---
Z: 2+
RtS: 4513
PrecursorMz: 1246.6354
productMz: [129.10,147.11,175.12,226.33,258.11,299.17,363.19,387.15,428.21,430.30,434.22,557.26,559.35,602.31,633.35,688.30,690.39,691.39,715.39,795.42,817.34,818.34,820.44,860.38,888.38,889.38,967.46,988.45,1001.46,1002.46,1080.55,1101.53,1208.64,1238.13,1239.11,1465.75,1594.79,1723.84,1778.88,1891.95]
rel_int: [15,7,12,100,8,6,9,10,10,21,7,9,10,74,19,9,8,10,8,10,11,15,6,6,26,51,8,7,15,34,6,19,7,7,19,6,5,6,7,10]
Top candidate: AKVYEGSILEADC(cam)DILIPAASEK (60%)
Observed mass: 2491.256 Da
Assignments:
602.31 y(6)
129.10 y(1)-H2O
363.19 y(3)
715.39 y(7)
1238.13 precursor-NH3^2
434.22 y(4)
147.11 y(1)

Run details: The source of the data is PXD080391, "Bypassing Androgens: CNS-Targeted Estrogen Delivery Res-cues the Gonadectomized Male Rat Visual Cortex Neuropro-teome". The sample was taken from Rattus norvegicus. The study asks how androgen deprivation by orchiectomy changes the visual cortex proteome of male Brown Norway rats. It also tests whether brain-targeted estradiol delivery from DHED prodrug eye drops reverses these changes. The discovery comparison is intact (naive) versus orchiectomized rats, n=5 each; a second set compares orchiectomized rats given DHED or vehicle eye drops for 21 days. Experimental condition: strain: Brown Norway; material: visual cortex; treatment: orchiectomy. enzyme=trypsin. Instrument of acquisition: Orbitrap Exploris 480.